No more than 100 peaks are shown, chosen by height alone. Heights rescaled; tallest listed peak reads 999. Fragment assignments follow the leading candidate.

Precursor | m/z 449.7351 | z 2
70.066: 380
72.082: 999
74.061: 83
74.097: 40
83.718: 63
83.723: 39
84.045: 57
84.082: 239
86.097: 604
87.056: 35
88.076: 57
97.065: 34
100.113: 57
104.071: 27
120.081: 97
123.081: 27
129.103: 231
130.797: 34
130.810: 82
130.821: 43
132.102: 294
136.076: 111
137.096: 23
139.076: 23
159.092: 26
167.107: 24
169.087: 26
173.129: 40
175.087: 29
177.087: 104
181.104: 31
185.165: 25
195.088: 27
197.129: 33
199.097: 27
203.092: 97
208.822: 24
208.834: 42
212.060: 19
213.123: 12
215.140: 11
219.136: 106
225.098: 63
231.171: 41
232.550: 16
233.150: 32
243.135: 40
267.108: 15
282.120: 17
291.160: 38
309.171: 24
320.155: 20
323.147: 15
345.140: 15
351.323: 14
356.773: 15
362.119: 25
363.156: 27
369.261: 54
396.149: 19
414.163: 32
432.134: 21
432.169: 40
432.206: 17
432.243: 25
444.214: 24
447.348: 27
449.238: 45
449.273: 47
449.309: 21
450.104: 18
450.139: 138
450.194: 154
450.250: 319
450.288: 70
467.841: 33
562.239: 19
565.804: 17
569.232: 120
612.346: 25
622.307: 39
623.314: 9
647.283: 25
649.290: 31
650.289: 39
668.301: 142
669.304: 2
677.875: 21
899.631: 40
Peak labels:
132.102 → y1 +L
231.171 → y2 +V
225.098 → b2 +SH
282.120 → b3 +G
569.232 → b6 +TAD
668.301 → b7 +V
650.289 → b7-H2O
195.088 → int. HG
345.140 → int. GTAD
72.082 → imm. V
74.061 → imm. T
86.097 → imm. L/I
669.304 → b7 isotope
Possible identities: {"SHGTADVVL": 0.95}
PTMs: none; Chemical formula: C38H63N11O14; Backbone bonds with an ion: 5 of 8; Taxon: Homo sapiens

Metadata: Origin (species): Homo sapiens. No enzymatic digestion preceded the measurement of these peptides. Data were collected on Q Exactive HF.